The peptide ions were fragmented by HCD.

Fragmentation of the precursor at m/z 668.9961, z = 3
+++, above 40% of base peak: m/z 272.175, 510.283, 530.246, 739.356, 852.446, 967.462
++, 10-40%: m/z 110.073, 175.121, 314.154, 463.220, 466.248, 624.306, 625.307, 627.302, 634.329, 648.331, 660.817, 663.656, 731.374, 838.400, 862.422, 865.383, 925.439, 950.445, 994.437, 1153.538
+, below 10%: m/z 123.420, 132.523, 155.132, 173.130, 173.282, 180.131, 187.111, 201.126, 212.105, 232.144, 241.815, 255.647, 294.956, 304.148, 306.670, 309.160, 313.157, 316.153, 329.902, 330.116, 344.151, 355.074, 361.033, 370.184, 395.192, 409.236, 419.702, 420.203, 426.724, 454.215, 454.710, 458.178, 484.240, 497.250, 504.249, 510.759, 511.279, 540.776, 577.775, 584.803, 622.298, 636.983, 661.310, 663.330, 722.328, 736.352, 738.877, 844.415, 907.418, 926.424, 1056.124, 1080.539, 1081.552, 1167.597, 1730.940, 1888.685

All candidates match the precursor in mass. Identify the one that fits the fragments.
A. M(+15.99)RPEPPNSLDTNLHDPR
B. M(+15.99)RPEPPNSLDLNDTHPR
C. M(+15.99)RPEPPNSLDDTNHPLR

B, which is M(+15.99)RPEPPNSLDLNDTHPR.

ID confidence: 0.99
Fragment annotation:
- y1, 175.12
- y2, 272.18
- y3, 409.24
- y4, 510.28
- y4²⁺, 255.65
- y5, 625.31
- y5²⁺, 313.16
- y6, 739.36
- y6²⁺, 370.18
- y7, 852.45
- y7²⁺, 426.72
- y8, 967.46
- y8²⁺, 484.24
- y9, 1080.54
- y9²⁺, 540.78
- y10, 1167.60
- b2, 304.15
- b4, 530.25
- b5, 627.30
- b5²⁺, 314.15
- b7, 838.40
- b7²⁺, 419.70
- b8, 925.44
- b8²⁺, 463.22
- b10, 1153.54
- y6-NH3, 722.33
- y8-NH3, 950.45
- b4-CH4SO, 466.25
- b8-H2O, 907.42
- b8-H2O²⁺, 454.22
- b8-NH3²⁺, 454.71
- b9-H2O²⁺, 510.76
- p-NH3³⁺, 663.33
- internal-SL-CO, 173.13
- internal-SL, 201.13
- internal-PN, 212.11
- internal-PPN, 309.16
- internal-SLD, 316.15
- internal-PPNSLD, 624.31
- imm. H, 110.07